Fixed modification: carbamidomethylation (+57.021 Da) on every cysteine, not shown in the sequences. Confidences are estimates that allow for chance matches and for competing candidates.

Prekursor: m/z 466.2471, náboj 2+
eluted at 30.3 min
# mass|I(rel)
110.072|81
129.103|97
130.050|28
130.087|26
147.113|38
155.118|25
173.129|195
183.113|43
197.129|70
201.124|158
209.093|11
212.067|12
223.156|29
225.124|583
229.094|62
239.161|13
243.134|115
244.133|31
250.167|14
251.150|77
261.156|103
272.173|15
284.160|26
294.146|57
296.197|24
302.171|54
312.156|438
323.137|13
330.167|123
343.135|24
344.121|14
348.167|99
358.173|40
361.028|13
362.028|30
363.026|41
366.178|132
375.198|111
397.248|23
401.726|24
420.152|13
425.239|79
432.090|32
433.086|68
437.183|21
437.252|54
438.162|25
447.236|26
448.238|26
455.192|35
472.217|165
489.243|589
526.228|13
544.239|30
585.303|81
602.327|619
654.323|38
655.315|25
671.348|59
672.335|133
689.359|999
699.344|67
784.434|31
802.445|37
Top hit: (ac)-SLSLNNNK (near certain)
Modified residues: acetylation on the N-terminus; Bonds covered: 7 of 7; From protein: Leucine-rich repeat-containing protein 57 (LRRC57, Q8N9N7); Residues: 66-73; Taxon: Homo sapiens; Precursor neutral mass: 930.480 Da
Interpreted peaks: 129.10 is y1-H2O; 130.05 is b1; 130.09 is y1-NH3; 147.11 is y1; 173.13 is int(LS-CO); 183.11 is int(LS-H2O); 201.12 is int(LS); 225.12 is b2-H2O; 229.09 is int(NN); 243.13 is b2; 244.13 is y2-NH3; 261.16 is y2; 302.17 is a3; 312.16 is b3-H2O; 330.17 is b3; 343.14 is int(NNN); 358.17 is y3-NH3; 375.20 is y3; 401.73 is y7(2+); 425.24 is b4-H2O; 472.22 is y4-NH3; 489.24 is y4; 585.30 is y5-NH3; 602.33 is y5; 672.34 is y6-NH3; 689.36 is y6; 784.43 is y7-H2O; 802.45 is y7

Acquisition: Sample from Homo sapiens. The enzyme used for digestion was trypsin. Fragmentation by HCD.